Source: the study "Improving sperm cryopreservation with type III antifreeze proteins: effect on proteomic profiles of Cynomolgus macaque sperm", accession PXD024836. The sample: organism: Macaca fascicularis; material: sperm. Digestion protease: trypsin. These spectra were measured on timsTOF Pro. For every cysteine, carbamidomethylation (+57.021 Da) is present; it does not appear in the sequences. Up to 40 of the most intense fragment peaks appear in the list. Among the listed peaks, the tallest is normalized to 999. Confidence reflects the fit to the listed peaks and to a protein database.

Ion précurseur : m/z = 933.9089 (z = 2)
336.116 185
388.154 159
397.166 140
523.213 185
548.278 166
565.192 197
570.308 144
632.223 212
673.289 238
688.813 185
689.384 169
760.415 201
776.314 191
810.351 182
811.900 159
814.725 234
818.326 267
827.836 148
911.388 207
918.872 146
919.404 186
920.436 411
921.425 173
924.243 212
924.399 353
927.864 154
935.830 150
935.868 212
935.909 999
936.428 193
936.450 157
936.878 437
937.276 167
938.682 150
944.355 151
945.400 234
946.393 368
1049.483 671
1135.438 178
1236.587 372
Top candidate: EMQQDSVECATQALEK (confidence 0.85)
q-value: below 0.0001
Precursor neutral mass: 1865.803 Da
Identified fragments: 689.38 y6, 760.42 y7, 920.44 y8, 1049.48 y9, 632.22 b5, 818.33 b7, 570.31 y5-H2O